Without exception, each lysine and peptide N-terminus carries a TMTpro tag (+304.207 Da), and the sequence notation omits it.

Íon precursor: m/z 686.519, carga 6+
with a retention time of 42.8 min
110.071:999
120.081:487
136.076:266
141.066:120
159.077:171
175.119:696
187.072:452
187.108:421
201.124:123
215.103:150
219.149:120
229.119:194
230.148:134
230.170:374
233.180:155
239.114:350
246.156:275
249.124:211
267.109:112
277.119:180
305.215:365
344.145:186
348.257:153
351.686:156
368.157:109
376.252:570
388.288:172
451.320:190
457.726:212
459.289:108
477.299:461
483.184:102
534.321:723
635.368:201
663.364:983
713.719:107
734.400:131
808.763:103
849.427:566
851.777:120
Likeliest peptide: ATGEADVEFVTHEDAVAAMSKDKNNMQHR
ID confidence: very likely, 90%
Alternative assignments: none in contention
PTMs: only the fixed ones | Calculated mass: 4113.0829 Da | Intensity explained: 82% | Backbone bonds with an ion: 10 of 28 | Organism: Homo sapiens | Precursor neutral mass: 4113.070 Da | Residues whose order the peaks leave open: V7-H12, D14-V16, A17-H28
Identified fragments:
175.119: y1
713.719: y13 3+
808.763: y16 3+
851.777: y17 3+
376.252: b1
477.299: b2
534.321: b3
663.364: b4
734.400: b5
849.427: b6
459.289: b2-H2O
348.257: a1
635.368: a4
141.066: internal TG-H2O
159.077: internal TG
187.072: internal GE
187.108: internal DV-CO
201.124: internal VT
215.103: internal DV
229.119: internal VE
239.114: internal TH
249.124: internal EF-CO
267.109: internal HE
277.119: internal EF
344.145: internal DVE
368.157: internal THE
483.184: internal THED
110.071: immonium H
120.081: immonium F
305.215: intact tag

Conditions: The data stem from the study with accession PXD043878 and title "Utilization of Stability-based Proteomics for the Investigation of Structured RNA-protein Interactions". Species of origin: Homo sapiens. Recorded for this sample: strain: LNCaP; material: nuclear lysate. The proteins were cleaved with trypsin. The fragmentation method was HCD, and the measurements were made on Orbitrap Exploris 480.